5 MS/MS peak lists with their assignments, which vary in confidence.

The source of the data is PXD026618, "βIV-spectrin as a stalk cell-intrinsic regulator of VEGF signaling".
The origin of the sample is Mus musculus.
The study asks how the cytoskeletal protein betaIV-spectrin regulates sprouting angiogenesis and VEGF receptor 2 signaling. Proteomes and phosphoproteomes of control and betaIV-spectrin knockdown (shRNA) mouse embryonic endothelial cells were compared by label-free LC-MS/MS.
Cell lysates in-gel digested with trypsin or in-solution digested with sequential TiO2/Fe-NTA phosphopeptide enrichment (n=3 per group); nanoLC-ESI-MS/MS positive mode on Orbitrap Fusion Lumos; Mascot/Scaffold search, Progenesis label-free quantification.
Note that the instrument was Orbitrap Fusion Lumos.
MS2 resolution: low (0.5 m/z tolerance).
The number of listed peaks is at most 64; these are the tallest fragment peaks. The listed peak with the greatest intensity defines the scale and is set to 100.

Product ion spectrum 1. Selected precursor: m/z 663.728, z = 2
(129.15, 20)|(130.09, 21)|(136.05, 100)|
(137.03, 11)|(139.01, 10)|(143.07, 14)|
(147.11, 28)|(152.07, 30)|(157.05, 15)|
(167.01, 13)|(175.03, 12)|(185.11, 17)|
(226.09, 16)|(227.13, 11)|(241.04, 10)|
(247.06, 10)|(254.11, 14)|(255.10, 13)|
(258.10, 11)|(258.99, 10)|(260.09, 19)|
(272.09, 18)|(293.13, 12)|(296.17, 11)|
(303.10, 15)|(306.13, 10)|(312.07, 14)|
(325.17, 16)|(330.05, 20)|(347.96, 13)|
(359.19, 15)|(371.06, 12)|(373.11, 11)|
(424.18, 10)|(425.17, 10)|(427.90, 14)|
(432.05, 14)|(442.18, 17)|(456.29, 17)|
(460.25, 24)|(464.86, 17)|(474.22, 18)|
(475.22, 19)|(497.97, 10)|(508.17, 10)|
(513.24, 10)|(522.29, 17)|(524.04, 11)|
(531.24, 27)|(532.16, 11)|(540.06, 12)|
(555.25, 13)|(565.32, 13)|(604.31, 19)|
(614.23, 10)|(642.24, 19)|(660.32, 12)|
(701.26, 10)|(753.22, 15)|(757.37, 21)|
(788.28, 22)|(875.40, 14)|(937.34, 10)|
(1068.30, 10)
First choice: SDS(ph)AS(ph)DSQEIK (0.35); S(ph)DSAS(ph)DSQEIK (0.25); S(ph)DS(ph)ASDSQEIK (0.10); SDS(ph)ASDS(ph)QEIK (0.10)
The site of the modification is ambiguous.
Peak assignments (first sequence):
(129.15, 20) y1-18|(130.09, 21) y1-17|(136.05, 100) unknown|
(137.03, 11) unknown|(139.01, 10) unknown|(143.07, 14) unknown|
(147.11, 28) y1|(152.07, 30) unknown|(157.05, 15) unknown|
(167.01, 13) unknown|(175.03, 12) a2|(185.11, 17) b2-18|
(226.09, 16) unknown|(227.13, 11) unknown|(241.04, 10) unknown|
(247.06, 10) unknown|(254.11, 14) unknown|(255.10, 13) unknown|
(258.10, 11) unknown|(258.99, 10) unknown|(260.09, 19) y2|
(272.09, 18) b3-98|(293.13, 12) unknown|(296.17, 11) unknown|
(303.10, 15) unknown|(306.13, 10) unknown|(312.07, 14) unknown|
(325.17, 16) unknown|(330.05, 20) unknown|(347.96, 13) unknown|
(359.19, 15) unknown|(371.06, 12) unknown|(373.11, 11) unknown|
(424.18, 10) unknown|(425.17, 10) unknown|(427.90, 14) unknown|
(432.05, 14) unknown|(442.18, 17) unknown|(456.29, 17) unknown|
(460.25, 24) unknown|(464.86, 17) unknown|(474.22, 18) unknown|
(475.22, 19) unknown|(497.97, 10) unknown|(508.17, 10) unknown|
(513.24, 10) unknown|(522.29, 17) unknown|(524.04, 11) unknown|
(531.24, 27) unknown|(532.16, 11) unknown|(540.06, 12) unknown|
(555.25, 13) unknown|(565.32, 13) unknown|(604.31, 19) y5|
(614.23, 10) unknown|(642.24, 19) unknown|(660.32, 12) unknown|
(701.26, 10) unknown|(753.22, 15) unknown|(757.37, 21) unknown|
(788.28, 22) y7-98|(875.40, 14) unknown|(937.34, 10) unknown|
(1068.30, 10) unknown

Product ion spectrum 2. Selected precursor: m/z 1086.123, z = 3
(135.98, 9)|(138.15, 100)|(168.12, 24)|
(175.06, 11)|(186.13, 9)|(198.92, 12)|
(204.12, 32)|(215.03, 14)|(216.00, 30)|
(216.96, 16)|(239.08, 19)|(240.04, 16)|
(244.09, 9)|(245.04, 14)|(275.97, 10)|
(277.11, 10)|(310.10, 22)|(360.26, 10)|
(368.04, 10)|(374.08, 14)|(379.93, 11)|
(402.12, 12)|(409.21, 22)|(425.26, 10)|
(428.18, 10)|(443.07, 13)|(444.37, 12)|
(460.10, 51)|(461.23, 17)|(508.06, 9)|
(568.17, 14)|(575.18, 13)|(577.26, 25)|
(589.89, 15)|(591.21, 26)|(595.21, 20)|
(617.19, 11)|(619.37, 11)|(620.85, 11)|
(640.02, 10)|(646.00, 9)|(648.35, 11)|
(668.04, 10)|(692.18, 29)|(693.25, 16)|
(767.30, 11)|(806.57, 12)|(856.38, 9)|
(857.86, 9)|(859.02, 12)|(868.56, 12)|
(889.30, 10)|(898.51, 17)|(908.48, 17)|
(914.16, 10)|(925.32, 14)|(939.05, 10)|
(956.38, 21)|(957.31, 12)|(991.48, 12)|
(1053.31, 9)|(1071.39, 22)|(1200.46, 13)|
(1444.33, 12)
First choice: unassigned

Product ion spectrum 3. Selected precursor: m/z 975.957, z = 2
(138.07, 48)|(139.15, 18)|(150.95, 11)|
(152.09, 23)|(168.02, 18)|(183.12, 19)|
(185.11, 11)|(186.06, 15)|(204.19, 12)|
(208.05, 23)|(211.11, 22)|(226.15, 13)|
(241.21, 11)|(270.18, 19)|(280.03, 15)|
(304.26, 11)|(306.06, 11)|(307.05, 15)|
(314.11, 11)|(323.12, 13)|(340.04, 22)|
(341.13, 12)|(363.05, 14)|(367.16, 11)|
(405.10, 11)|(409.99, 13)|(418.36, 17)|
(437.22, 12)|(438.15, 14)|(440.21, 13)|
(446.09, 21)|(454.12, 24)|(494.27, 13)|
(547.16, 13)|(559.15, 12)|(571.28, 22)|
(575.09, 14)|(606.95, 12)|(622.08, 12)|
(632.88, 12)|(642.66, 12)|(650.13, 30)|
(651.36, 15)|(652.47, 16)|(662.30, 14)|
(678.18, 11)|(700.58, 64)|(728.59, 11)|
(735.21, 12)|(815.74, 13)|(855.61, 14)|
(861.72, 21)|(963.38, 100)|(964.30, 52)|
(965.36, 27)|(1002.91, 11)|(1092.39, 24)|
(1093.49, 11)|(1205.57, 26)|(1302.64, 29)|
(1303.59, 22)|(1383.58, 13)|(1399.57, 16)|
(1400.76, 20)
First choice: LPSSS(ph)PPLEPTDTSVTSR (0.55); LPS(ph)SSPPLEPTDTSVTSR (0.30); LPSS(ph)SPPLEPTDTSVTSR (0.15)
The site of the modification is ambiguous.
Peak assignments (first sequence):
(138.07, 48) unknown|(139.15, 18) unknown|(150.95, 11) unknown|
(152.09, 23) unknown|(168.02, 18) unknown|(183.12, 19) a2|
(185.11, 11) unknown|(186.06, 15) unknown|(204.19, 12) unknown|
(208.05, 23) unknown|(211.11, 22) b2|(226.15, 13) unknown|
(241.21, 11) unknown|(270.18, 19) a3|(280.03, 15) b3-18|
(304.26, 11) unknown|(306.06, 11) unknown|(307.05, 15) unknown|
(314.11, 11) unknown|(323.12, 13) unknown|(340.04, 22) unknown|
(341.13, 12) unknown|(363.05, 14) y3|(367.16, 11) b4-18|
(405.10, 11) unknown|(409.99, 13) unknown|(418.36, 17) unknown|
(437.22, 12) unknown|(438.15, 14) unknown|(440.21, 13) unknown|
(446.09, 21) unknown|(454.12, 24) b5-98|(494.27, 13) unknown|
(547.16, 13) unknown|(559.15, 12) unknown|(571.28, 22) unknown|
(575.09, 14) unknown|(606.95, 12) unknown|(622.08, 12) unknown|
(632.88, 12) unknown|(642.66, 12) unknown|(650.13, 30) y6|
(651.36, 15) unknown|(652.47, 16) unknown|(662.30, 14) unknown|
(678.18, 11) unknown|(700.58, 64) y13^2+|(728.59, 11) unknown|
(735.21, 12) unknown|(815.74, 13) unknown|(855.61, 14) unknown|
(861.72, 21) unknown|(963.38, 100) y9|(964.30, 52) y9 isotope|
(965.36, 27) unknown|(1002.91, 11) unknown|(1092.39, 24) y10|
(1093.49, 11) y10 isotope|(1205.57, 26) y11|(1302.64, 29) y12|
(1303.59, 22) y12 isotope|(1383.58, 13) unknown|(1399.57, 16) y13|
(1400.76, 20) unknown

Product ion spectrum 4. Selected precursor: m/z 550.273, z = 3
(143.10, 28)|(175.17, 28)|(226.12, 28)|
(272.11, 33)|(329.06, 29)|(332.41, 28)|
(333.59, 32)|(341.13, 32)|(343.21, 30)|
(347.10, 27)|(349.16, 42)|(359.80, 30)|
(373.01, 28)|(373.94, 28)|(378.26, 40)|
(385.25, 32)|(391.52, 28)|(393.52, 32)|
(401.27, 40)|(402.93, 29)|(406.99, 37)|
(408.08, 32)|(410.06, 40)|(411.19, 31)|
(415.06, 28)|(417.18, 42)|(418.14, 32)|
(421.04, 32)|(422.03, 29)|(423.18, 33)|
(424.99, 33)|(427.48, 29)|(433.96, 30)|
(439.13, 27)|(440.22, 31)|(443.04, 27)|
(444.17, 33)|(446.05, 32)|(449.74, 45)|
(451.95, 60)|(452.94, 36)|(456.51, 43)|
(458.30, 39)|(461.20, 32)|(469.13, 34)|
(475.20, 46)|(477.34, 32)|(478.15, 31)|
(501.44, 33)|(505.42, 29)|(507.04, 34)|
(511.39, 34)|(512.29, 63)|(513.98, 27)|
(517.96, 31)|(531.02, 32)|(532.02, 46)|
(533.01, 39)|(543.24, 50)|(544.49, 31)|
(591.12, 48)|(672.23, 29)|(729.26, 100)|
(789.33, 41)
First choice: TRS(ph)PSPTLGESLAPR (0.55); TRSPS(ph)PTLGESLAPR (0.30); T(ph)RSPSPTLGESLAPR (0.15)
The site of the modification is ambiguous.
Peak assignments (first sequence):
(143.10, 28) unknown|(175.17, 28) y1|(226.12, 28) unknown|
(272.11, 33) y2|(329.06, 29) unknown|(332.41, 28) unknown|
(333.59, 32) unknown|(341.13, 32) unknown|(343.21, 30) y3|
(347.10, 27) unknown|(349.16, 42) unknown|(359.80, 30) unknown|
(373.01, 28) unknown|(373.94, 28) unknown|(378.26, 40) unknown|
(385.25, 32) unknown|(391.52, 28) unknown|(393.52, 32) unknown|
(401.27, 40) unknown|(402.93, 29) unknown|(406.99, 37) unknown|
(408.08, 32) unknown|(410.06, 40) unknown|(411.19, 31) unknown|
(415.06, 28) unknown|(417.18, 42) unknown|(418.14, 32) unknown|
(421.04, 32) unknown|(422.03, 29) unknown|(423.18, 33) unknown|
(424.99, 33) b3|(427.48, 29) unknown|(433.96, 30) unknown|
(439.13, 27) y4-17|(440.22, 31) b9-98^2+|(443.04, 27) unknown|
(444.17, 33) unknown|(446.05, 32) unknown|(449.74, 45) unknown|
(451.95, 60) unknown|(452.94, 36) unknown|(456.51, 43) unknown|
(458.30, 39) unknown|(461.20, 32) unknown|(469.13, 34) unknown|
(475.20, 46) unknown|(477.34, 32) unknown|(478.15, 31) unknown|
(501.44, 33) unknown|(505.42, 29) unknown|(507.04, 34) unknown|
(511.39, 34) unknown|(512.29, 63) unknown|(513.98, 27) unknown|
(517.96, 31) precursor-98^3+|(531.02, 32) unknown|(532.02, 46) unknown|
(533.01, 39) unknown|(543.24, 50) y5|(544.49, 31) precursor-18^3+|
(591.12, 48) unknown|(672.23, 29) y6|(729.26, 100) y7|
(789.33, 41) unknown

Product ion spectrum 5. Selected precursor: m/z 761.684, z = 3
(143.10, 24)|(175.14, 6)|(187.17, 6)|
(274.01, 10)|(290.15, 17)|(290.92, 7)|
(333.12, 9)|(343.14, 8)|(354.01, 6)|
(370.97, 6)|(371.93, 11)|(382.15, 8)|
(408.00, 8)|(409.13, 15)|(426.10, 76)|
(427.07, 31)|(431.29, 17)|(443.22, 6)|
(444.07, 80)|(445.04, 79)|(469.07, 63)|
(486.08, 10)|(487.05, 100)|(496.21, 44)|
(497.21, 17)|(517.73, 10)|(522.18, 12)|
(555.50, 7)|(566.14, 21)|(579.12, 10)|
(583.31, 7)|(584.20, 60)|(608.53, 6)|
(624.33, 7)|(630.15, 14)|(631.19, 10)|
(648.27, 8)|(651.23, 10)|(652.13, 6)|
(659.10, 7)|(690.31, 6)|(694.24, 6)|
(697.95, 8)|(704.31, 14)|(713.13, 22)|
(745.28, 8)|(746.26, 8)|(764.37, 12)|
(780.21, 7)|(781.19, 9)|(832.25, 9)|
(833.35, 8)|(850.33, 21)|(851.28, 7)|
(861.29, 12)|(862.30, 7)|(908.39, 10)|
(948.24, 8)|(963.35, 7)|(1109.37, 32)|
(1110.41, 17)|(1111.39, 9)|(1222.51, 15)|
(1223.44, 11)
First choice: DVGHLEEGASGGLLSPST(ph)PHSR (0.90)
Intensity explained: 28%
Peak assignments:
(143.10, 24) unknown|(175.14, 6) y1|(187.17, 6) a2|
(274.01, 10) unknown|(290.15, 17) y5-98^2+|(290.92, 7) unknown|
(333.12, 9) unknown|(343.14, 8) unknown|(354.01, 6) unknown|
(370.97, 6) unknown|(371.93, 11) unknown|(382.15, 8) unknown|
(408.00, 8) unknown|(409.13, 15) b4|(426.10, 76) unknown|
(427.07, 31) unknown|(431.29, 17) y7^2+|(443.22, 6) unknown|
(444.07, 80) unknown|(445.04, 79) unknown|(469.07, 63) unknown|
(486.08, 10) unknown|(487.05, 100) unknown|(496.21, 44) y4|
(497.21, 17) y4 isotope|(517.73, 10) b11-18^2+|(522.18, 12) b5|
(555.50, 7) unknown|(566.14, 21) unknown|(579.12, 10) unknown|
(583.31, 7) unknown|(584.20, 60) unknown|(608.53, 6) unknown|
(624.33, 7) unknown|(630.15, 14) unknown|(631.19, 10) unknown|
(648.27, 8) unknown|(651.23, 10) b6|(652.13, 6) unknown|
(659.10, 7) unknown|(690.31, 6) unknown|(694.24, 6) unknown|
(697.95, 8) unknown|(704.31, 14) unknown|(713.13, 22) unknown|
(745.28, 8) unknown|(746.26, 8) unknown|(764.37, 12) y6|
(780.21, 7) b7|(781.19, 9) unknown|(832.25, 9) unknown|
(833.35, 8) unknown|(850.33, 21) y8-98|(851.28, 7) y8-98 isotope|
(861.29, 12) y7|(862.30, 7) y7 isotope|(908.39, 10) b9|
(948.24, 8) y8|(963.35, 7) y9-98|(1109.37, 32) b12|
(1110.41, 17) b12 isotope|(1111.39, 9) unknown|(1222.51, 15) b13|
(1223.44, 11) b13 isotope